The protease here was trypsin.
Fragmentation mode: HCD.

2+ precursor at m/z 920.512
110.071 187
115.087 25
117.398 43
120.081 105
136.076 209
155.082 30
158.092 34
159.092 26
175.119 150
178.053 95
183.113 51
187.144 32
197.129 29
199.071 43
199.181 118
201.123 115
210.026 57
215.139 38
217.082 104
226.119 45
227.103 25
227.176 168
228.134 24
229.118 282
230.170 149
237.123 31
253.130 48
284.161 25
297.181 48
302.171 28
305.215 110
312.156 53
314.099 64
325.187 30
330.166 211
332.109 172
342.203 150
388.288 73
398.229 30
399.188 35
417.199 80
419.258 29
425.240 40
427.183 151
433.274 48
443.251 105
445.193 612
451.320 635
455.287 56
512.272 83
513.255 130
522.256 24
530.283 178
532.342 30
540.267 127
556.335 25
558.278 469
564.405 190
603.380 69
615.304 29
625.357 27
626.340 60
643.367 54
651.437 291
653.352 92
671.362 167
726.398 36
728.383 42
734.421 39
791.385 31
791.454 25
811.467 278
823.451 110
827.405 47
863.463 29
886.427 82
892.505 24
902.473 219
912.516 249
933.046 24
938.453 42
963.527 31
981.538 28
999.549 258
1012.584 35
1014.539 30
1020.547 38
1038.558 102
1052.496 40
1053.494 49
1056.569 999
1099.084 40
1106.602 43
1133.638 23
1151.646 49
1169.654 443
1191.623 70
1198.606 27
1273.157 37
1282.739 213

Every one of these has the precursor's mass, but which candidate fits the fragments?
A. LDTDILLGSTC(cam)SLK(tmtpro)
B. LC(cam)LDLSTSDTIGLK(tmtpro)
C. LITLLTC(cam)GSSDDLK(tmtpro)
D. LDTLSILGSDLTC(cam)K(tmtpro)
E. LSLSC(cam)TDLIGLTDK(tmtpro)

Pick A, LDTDILLGSTC(cam)SLK(tmtpro).

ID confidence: high, 99%
Annotated peaks: 451.32 (y1 +K(tmtpro)), 564.41 (y2 +L), 651.44 (y3 +S), 811.47 (y4 +C(cam)), 912.52 (y5 +T), 999.55 (y6 +S), 1056.57 (y7 +G), 1169.65 (y8 +L), 1282.74 (y9 +L), 229.12 (b2 +LD), 330.17 (b3 +T), 445.19 (b4 +D), 558.28 (b5 +I), 671.36 (b6 +L), 981.54 (y6-H2O), 1038.56 (y7-H2O), 1151.65 (y8-H2O), 312.16 (b3-H2O), 427.18 (b4-H2O), 540.27 (b5-H2O), 653.35 (b6-H2O), 823.45 (b8-H2O), 201.12 (a2), 302.17 (a3), 417.20 (a4), 530.28 (a5), 643.37 (a6), 199.07 (internal-DT-H2O), 199.18 (internal-IL-CO), 217.08 (internal-DT), 227.18 (internal-IL), 314.10 (internal-DTD-H2O), 332.11 (internal-DTD), 342.20 (internal-DIL), 443.25 (internal-TDIL), 455.29 (internal-DILL), 305.22 (intact tag)